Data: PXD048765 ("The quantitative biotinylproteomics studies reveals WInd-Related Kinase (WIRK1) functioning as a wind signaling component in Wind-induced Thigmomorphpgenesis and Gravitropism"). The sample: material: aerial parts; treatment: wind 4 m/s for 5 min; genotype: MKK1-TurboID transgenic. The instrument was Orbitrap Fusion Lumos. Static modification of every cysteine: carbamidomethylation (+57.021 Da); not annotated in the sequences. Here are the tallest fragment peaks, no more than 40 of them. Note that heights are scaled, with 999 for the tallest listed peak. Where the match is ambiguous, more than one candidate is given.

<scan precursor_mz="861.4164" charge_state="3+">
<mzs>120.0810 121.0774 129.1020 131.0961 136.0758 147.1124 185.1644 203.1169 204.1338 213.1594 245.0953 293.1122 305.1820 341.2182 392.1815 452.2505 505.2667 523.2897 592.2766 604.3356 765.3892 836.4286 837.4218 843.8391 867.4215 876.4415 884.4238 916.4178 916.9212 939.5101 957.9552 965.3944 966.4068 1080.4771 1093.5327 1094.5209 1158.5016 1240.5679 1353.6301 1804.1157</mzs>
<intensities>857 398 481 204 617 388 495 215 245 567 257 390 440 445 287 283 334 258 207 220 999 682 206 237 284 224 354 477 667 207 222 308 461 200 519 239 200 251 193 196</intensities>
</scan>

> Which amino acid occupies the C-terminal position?
Lysine, K.

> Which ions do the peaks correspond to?
* 147.1124 = y1 +K
* 204.1338 = y2 +G
* 305.1820 = y3 +T
* 452.2505 = y4 +F
* 523.2897 = y5 +A
* 765.3892 = y8 +GGQ
* 836.4286 = y9 +A
* 1093.5327 = y11 +EQ
* 1240.5679 = y12 +M(+15.99)
* 1353.6301 = y13 +L
* 916.4178 = y17(2+)
* 213.1594 = b2 +VL
* 505.2667 = b4 +YE
* 604.3356 = b5 +V
* 129.1020 = y1-H2O
* 884.4238 = y17-CH4SO(2+)
* 185.1644 = a2
* 245.0953 = int. PM(+15.99)
* 293.1122 = int. YE
* 392.1815 = int. YEV
* 592.2766 = int. PM(+15.99)SFL
* 120.0810 = imm(F)
* 136.0758 = imm(Y)
* 837.4218 = y9 M+1
* 916.9212 = y17(2+) M+1
* 1094.5209 = y11 M+1

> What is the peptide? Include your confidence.
VLYEVFPM(+15.99)SFLM(+15.99)EQAGGQAFTGK
Estimated confidence: high

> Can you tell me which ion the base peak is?
The identity of the m/z 765.3892 peak is y8: the last 8 residues (GGQAFTGK), charge 1+.

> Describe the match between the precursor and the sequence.
The calculated value is m/z 861.4150, and the resulting error is +1.6 ppm.